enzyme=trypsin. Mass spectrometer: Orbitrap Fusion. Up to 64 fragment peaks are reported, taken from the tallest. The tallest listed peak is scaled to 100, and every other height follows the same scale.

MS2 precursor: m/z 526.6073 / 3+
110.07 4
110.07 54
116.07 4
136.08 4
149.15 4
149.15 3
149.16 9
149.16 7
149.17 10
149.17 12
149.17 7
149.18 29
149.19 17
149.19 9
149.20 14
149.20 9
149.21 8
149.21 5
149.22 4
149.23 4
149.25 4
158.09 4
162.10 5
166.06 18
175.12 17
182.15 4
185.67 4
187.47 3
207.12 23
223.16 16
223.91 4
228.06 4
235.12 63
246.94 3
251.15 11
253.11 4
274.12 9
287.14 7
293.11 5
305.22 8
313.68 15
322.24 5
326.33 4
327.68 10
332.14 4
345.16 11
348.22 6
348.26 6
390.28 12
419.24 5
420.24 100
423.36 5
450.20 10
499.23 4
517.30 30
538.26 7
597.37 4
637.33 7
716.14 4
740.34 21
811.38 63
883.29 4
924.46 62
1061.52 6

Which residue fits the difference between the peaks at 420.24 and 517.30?
Spacing 97.06 -> proline (P), residue mass 97.05.

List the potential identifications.
(tmtpro)-DPHLACVAYER (99%)

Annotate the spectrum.
175.12 [y1], 538.26 [y4], 637.33 [y5], 740.34 [y6], 811.38 [y7], 924.46 [y8], 1061.52 [y9], 420.24 [b1], 517.30 [b2], 327.68 [b3++], 158.09 [y1-NH3], 287.14 [y2-NH3], 450.20 [y3-NH3], 207.12 [internal PH-CO], 223.16 [internal HL-CO], 235.12 [internal PH], 251.15 [internal HL], 274.12 [internal ACV], 293.11 [internal YE], 345.16 [internal ACVA], 419.24 [internal PHLA], 110.07 [H immonium], 136.08 [Y immonium], 305.22 [cleaved tag]

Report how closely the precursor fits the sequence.
The error is +0.5 ppm relative to the theoretical m/z of 526.6070.